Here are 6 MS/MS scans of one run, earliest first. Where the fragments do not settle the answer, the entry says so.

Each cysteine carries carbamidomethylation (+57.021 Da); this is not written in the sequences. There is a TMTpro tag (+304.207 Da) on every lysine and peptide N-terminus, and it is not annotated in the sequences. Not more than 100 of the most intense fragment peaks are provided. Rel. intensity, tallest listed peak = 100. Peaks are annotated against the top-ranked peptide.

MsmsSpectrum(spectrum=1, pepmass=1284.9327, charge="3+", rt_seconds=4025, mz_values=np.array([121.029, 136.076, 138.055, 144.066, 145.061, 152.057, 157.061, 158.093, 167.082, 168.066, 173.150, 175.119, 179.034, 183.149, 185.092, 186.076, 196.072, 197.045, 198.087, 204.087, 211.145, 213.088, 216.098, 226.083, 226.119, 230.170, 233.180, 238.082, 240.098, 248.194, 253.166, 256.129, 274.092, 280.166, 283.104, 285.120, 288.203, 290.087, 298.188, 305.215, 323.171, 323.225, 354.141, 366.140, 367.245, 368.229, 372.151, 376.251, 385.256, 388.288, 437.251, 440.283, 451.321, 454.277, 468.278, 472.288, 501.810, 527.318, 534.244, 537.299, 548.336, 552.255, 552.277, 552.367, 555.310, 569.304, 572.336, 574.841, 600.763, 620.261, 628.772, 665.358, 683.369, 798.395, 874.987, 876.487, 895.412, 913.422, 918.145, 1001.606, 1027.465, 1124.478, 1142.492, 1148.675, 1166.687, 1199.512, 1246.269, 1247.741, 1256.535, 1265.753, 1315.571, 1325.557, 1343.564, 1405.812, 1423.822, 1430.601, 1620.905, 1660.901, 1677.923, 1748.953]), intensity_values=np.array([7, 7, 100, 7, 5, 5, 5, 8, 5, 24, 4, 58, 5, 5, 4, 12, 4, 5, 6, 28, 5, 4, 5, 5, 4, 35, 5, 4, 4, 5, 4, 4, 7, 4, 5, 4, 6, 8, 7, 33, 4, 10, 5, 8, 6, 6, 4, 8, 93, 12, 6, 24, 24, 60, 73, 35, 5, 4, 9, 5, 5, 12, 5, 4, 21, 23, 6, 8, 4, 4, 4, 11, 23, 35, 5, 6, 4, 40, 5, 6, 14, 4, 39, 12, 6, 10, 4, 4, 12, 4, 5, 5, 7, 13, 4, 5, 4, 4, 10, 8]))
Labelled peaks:
  175.119 y1+ +R
  288.203 y2+ +L
  385.256 y3+ +P
  552.255 y4+ +S[Phospho]
  468.278 b1+ +Y
  555.310 b2+ +S
  683.369 b3+ +Q
  798.395 b4+ +D
  913.422 b5+ +D
  1027.465 b6+ +N
  1142.492 b7+ +D
  1199.512 b8+ +G
  1256.535 b9+ +G
  1343.564 b10+ +S
  1430.601 b11+ +S
  158.093 y1-NH3+
  367.245 y3-H2O+
  368.229 y3-NH3+
  454.277 y4-H3PO4+
  534.244 y4-H2O+
  569.304 y5-H3PO4+
  1001.606 y6-H3PO4+
  1148.675 y7-H3PO4+
  574.841 y7-H3PO4++
  1247.741 y8-H3PO4+
  1405.812 y10-H3PO4+
  1620.905 y12-H3PO4+
  1677.923 y13-H3PO4+
  1748.953 y14-H3PO4+
  874.987 y14-H3PO4++
  537.299 b2-H2O+
  665.358 b3-H2O+
  895.412 b5-H2O+
  1124.478 b7-H2O+
  1325.557 b10-H2O+
  440.283 a1+
  527.318 a2+
  1315.571 a10+
  145.061 internal GS
  183.149 internal PL-CO
  198.087 internal SQ-H2O
  211.145 internal PL
  216.098 internal SQ
  548.336 internal KD
  136.076 immonium Y
  305.215 tag ion
Sequence: YSQDDNDGGSSSSGASSVAGSQGTVFKDS[Phospho]PLR selected as M+1, probability 0.99
Matched intensity: 60%

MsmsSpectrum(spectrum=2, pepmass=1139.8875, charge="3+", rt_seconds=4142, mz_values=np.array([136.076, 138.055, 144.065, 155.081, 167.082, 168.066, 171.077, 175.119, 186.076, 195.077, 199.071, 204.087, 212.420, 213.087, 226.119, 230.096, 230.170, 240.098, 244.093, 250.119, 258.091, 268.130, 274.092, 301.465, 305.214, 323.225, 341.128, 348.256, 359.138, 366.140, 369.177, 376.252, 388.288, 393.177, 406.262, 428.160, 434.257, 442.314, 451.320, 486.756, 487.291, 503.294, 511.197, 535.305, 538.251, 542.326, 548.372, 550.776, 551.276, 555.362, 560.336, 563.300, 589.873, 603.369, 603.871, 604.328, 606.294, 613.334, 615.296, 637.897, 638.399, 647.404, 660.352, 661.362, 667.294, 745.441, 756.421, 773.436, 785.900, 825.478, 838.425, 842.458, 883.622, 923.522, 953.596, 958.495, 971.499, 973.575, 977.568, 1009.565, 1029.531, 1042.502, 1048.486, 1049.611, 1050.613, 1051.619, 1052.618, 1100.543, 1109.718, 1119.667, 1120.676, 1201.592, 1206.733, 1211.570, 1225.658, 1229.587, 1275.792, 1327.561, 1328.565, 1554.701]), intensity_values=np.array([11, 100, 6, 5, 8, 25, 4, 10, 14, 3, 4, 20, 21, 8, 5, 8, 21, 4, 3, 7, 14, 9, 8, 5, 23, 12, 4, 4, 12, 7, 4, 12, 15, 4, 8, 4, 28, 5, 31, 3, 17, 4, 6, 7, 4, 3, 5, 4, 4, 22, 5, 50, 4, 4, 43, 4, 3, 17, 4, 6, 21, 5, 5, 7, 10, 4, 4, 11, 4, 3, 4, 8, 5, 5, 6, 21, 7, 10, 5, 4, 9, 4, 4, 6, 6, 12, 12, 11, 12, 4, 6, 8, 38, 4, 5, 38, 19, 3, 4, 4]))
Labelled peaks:
  451.320 y1+ +K
  883.622 y2+ +K
  442.314 y2++
  1109.718 y4+ +PE
  555.362 y4++
  434.257 b1+ +E
  563.300 b2+ +E
  660.352 b3+ +P
  773.436 b4+ +L
  1327.561 b8+
  589.873 y5-H3PO4++
  1275.792 y6-H3PO4+
  638.399 y6-H3PO4++
  842.458 b5-H3PO4+
  971.499 b6-H3PO4+
  1100.543 b7-H3PO4+
  1229.587 b8-H3PO4+
  406.262 a1+
  535.305 a2+
  745.441 a4+
  341.128 internal PCT-H2O
  359.138 internal PCT
  305.214 tag ion
  1328.565 b8+ iso1
Sequence: EEPLS[Phospho]EEEPCTSTAVPS[Phospho]PEKK selected as M+1, probability 0.98
Matched intensity: 32%

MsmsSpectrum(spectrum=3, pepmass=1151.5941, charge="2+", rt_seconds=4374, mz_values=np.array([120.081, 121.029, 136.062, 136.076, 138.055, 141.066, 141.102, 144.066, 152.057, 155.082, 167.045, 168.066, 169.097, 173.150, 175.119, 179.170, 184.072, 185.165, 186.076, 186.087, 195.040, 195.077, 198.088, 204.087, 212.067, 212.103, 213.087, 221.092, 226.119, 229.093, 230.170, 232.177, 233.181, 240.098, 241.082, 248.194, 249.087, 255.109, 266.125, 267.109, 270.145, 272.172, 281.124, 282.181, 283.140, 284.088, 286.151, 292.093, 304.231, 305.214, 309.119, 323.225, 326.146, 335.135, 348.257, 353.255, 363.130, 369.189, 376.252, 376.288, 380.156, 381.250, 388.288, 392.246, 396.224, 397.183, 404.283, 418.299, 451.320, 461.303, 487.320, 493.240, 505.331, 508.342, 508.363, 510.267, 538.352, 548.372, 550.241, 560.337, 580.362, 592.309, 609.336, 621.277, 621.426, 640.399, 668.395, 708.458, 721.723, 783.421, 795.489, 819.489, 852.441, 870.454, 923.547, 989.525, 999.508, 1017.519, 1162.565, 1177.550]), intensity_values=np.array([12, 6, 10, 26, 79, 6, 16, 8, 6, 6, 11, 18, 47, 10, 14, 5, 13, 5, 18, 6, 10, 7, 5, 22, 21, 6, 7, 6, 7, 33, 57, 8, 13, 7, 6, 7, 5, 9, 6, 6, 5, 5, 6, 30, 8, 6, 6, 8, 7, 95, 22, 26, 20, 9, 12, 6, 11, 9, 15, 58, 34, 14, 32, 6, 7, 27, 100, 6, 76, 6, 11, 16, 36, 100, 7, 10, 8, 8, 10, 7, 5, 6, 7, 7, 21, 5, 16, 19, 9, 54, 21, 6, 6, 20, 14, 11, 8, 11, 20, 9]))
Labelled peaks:
  451.320 y1+ +K
  508.342 y2+ +G
  621.426 y3+ +I
  708.458 y4+ +S
  795.489 y5+ +S
  923.547 y7+ +GA
  404.283 b1+ +V
  505.331 b2+ +T
  668.395 b3+ +Y
  783.421 b4+ +D
  870.454 b5+ +S
  1017.519 b6+ +F
  1177.550 b7+ +C
  487.320 b2-H2O+
  852.441 b5-H2O+
  999.508 b6-H2O+
  376.288 a1+
  640.399 a3+
  989.525 a6+
  120.081 immonium F
  136.076 immonium Y
  305.214 tag ion
Sequence: VTYDSFCSNGASSIGK selected as M+1, probability 0.95
Matched intensity: 42% | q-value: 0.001

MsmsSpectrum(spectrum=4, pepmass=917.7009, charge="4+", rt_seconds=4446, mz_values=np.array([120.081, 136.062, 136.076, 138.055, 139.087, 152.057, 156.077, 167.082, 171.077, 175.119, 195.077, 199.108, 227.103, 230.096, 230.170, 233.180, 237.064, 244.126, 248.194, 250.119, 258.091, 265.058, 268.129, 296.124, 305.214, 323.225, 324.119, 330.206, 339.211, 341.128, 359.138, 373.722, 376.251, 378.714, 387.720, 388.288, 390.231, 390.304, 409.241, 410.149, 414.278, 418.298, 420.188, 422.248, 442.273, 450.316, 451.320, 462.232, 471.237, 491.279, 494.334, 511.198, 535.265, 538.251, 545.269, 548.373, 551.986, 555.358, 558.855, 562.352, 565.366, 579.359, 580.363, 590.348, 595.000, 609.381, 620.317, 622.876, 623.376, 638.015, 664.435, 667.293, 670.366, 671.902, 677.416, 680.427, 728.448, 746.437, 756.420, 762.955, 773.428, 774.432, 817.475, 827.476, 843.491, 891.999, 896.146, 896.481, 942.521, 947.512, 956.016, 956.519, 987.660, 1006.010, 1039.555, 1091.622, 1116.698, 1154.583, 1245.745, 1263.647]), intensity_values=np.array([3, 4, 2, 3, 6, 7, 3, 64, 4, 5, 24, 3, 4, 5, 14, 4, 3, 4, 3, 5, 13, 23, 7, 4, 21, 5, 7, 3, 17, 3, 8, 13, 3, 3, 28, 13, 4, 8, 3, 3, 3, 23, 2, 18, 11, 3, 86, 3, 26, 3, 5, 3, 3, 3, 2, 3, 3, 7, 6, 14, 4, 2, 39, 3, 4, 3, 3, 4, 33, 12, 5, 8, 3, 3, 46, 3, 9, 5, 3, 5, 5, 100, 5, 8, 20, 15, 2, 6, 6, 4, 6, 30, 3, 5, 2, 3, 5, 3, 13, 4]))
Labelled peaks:
  451.320 y1+ +K
  580.363 y2+ +E
  677.416 y3+ +P
  339.211 y3++
  471.237 y5++ +PS[Phospho]
  442.273 b1+ +H
  555.358 b2+ +I
  987.660 b3+ +K
  494.334 b3++
  1116.698 b4+ +E
  558.855 b4++
  1245.745 b5+ +E
  623.376 b5++
  671.902 b6++ +P
  728.448 b7++ +L
  562.352 y2-H2O+
  330.206 y3-H2O++
  746.437 y4-H3PO4+
  373.722 y4-H3PO4++
  843.491 y5-H3PO4+
  422.248 y5-H3PO4++
  462.232 y5-H2O++
  762.955 b8-H3PO4++
  827.476 b9-H3PO4++
  891.999 b10-H3PO4++
  956.519 b11-H3PO4++
  414.278 a1+
  199.108 internal EP-CO
  227.103 internal EP
  230.096 internal PC-CO
  237.064 internal PS[Phospho]-CO
  258.091 internal PC
  265.058 internal PS[Phospho]
  341.128 internal PCT-H2O
  359.138 internal PCT
  305.214 tag ion
Sequence: HIKEEPLS[Phospho]EEEPCTSTAVPS[Phospho]PEK selected as M+1, probability 0.98
Matched intensity: 51%

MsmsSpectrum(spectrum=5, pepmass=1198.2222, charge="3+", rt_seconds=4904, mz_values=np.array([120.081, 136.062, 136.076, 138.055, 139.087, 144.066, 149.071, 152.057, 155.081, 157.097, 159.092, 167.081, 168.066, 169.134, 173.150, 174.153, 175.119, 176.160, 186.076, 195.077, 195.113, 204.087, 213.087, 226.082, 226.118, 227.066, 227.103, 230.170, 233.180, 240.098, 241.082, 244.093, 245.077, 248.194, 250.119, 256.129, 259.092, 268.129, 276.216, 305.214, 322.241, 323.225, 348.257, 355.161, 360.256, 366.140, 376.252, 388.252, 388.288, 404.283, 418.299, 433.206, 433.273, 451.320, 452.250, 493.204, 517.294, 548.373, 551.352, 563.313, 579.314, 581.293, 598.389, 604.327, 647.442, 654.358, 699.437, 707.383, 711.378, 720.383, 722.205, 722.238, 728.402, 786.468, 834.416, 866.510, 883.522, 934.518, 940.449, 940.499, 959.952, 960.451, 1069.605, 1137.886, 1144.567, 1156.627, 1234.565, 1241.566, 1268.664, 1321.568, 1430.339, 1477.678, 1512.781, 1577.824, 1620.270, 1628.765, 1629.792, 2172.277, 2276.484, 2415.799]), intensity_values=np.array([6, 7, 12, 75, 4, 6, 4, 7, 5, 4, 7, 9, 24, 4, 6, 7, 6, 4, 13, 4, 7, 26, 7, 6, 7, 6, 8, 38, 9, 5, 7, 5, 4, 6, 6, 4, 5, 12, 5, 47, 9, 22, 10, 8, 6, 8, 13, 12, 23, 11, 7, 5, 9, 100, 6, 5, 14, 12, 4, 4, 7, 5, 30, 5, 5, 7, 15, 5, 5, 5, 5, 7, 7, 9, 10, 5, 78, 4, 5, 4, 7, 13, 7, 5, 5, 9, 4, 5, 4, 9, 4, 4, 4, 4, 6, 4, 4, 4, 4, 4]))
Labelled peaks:
  451.320 y1+ +K
  598.389 y2+ +F
  699.437 y3+ +T
  786.468 y4+ +S
  883.522 y5+ +P
  1069.605 y6+ +W
  1156.627 y7+ +S
  452.250 b1+ +M[Oxidation]
  581.293 b2+ +E
  834.416 y12-NH3++
  517.294 b2-CH4SO+
  355.161 internal PEQ
  433.206 internal PSTF
  120.081 immonium F
  159.092 immonium W
  305.214 tag ion
Sequence: M[Oxidation]ES[Phospho]TEENEDRLATSSPEQSWPSTFK selected as M+2, probability 0.45; M[Oxidation]EST[Phospho]EENEDRLATSSPEQSWPSTFK selected as M+2, probability 0.25; M[Oxidation]ESTEENEDRLATSS[Phospho]PEQSWPSTFK selected as M+2, probability 0.10

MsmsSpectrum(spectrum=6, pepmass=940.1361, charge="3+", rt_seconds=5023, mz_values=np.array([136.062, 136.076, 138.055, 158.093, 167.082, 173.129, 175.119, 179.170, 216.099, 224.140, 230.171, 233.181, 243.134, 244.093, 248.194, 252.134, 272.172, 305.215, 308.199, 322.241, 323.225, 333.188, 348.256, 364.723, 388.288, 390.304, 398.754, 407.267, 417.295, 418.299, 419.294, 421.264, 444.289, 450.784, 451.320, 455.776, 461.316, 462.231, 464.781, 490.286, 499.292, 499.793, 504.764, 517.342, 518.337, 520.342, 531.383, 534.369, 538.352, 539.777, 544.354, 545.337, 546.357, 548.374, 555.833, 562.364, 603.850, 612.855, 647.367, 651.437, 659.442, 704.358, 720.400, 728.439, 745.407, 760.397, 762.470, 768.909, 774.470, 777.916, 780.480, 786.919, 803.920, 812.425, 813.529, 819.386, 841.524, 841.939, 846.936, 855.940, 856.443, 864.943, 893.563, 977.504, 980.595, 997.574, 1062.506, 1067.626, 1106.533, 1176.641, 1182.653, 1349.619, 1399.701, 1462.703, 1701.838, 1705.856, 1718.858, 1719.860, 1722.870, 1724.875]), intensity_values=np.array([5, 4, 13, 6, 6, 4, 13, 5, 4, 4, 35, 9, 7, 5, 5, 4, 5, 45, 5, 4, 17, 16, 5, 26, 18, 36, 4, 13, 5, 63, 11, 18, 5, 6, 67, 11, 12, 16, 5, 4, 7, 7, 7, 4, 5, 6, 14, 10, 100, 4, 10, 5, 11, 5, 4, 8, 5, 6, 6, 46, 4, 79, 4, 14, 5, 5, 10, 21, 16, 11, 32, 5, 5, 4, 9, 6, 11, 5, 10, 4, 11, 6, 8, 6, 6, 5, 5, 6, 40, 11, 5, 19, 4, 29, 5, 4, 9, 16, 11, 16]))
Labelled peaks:
  451.320 y1+ +K
  538.352 y2+ +S
  651.437 y3+ +I
  780.480 y4+ +E
  893.563 y5+ +I
  980.595 y6+ +S
  1067.626 y7+ +S
  1182.653 y8+ +D
  461.316 b1+ +R
  562.364 b2+ +T
  520.342 y2-H2O+
  762.470 y4-H2O+
  544.354 b2-H2O+
  545.337 b2-NH3+
  728.439 b4-H3PO4+
  364.723 b4-H3PO4++
  841.524 b5-H3PO4+
  421.264 b5-H3PO4++
  504.764 b6-H3PO4++
  534.369 a2+
  305.215 tag ion
Sequence: RTPS[Phospho]LS[Phospho]SLNSQDSSIEISK selected as M+1, probability 0.40; RTPS[Phospho]LSS[Phospho]LNSQDSSIEISK selected as M+1, probability 0.30; RTPS[Phospho]LSSLNS[Phospho]QDSSIEISK selected as M+1, probability 0.25

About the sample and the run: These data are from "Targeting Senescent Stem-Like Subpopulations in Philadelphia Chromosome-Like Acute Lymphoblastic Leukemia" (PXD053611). The specimen is from Mus musculus. The study looks for mechanisms of therapeutic escape in CRLF2-rearranged Ph-like acute lymphoblastic leukemia patient-derived xenografts treated in vivo with the JAK inhibitor ruxolitinib. Leukemia cells harvested at five treatment timepoints from two xenograft models were combined in one TMT16 phosphoproteomics pool. The pool was fractionated, and each run is one fraction. Enzymatic digestion was performed using trypsin. Acquisition: HCD on Q Exactive HF.